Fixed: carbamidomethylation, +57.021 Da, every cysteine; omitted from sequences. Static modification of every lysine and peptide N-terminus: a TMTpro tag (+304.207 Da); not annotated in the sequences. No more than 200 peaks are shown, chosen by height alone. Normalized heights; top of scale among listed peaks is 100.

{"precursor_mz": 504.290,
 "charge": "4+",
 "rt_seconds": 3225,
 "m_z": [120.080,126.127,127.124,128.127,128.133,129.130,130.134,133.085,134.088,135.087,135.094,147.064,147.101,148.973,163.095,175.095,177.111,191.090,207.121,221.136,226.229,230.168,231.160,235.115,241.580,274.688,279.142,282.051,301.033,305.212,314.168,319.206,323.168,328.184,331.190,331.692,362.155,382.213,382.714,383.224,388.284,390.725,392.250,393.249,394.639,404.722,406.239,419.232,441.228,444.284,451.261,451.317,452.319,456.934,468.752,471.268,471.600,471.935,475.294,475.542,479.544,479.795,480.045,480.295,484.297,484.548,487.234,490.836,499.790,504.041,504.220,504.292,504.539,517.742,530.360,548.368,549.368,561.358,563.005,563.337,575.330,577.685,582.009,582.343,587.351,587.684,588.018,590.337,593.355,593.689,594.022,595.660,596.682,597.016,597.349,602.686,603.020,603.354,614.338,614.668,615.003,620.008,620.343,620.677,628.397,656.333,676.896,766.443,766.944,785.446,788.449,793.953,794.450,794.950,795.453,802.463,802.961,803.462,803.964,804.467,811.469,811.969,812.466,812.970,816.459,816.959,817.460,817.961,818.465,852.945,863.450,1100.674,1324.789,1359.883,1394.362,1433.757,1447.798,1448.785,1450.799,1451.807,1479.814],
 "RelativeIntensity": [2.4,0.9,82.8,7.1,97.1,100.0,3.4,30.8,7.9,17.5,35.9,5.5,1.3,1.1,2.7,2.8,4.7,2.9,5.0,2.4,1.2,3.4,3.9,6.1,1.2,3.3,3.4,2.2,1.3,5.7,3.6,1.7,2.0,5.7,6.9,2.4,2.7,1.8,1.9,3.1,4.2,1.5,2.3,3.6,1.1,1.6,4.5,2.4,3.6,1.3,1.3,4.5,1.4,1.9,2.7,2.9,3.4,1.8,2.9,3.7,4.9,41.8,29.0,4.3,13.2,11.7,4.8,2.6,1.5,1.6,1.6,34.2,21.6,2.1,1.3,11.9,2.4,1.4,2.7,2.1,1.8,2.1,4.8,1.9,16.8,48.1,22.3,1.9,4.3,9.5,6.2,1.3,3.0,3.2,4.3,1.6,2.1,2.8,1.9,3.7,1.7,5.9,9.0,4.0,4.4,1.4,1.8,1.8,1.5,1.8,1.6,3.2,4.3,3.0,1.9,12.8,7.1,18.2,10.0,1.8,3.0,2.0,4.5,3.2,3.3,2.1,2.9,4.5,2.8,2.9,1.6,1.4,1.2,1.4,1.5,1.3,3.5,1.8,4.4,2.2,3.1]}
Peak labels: F immonium = 120.080; reporter = 126.127; reporter = 127.124; reporter = 128.127; reporter = 128.133; reporter = 129.130; reporter = 130.134; b1++ = 231.160; y2++ = 274.688; cleaved tag = 305.212; b3-H3PO4++ = 331.190; b3-H3PO4++ isotope = 331.692; b4-H3PO4++ = 404.722; y1 = 451.317; y1 isotope = 452.319; b5-H3PO4++ = 468.752; parent-H3PO4++++ = 479.795; parent-H3PO4++++ isotope = 480.045; parent-H3PO4++++ 2nd isotope = 480.295; y3++ = 490.836; parent-H2O++++ = 499.790; parent++++ = 504.292; parent++++ isotope = 504.539; b5++ = 517.742; y2-H2O = 530.360; y2 = 548.368; y2 isotope = 549.368; b2-NH3 = 575.330; y5++ = 628.397
Candidates:
1. RMS(+79.97)FQKPK (very strong, 99%)
Order taken from the database: M2-S3, F4-Q5

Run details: The study's record names Homo sapiens and Bos taurus. Recorded for this sample: strain: Expi293; material: cell line tryptic peptides; treatment: pooled quench conditions; extract: phosphopeptide enriched (Zr IMAC); pooled channels: Tris, hydroxylamine, methylamine quench. Peptides were produced with trypsin as the protease. How were the spectra acquired? On Orbitrap Ascend, using HCD.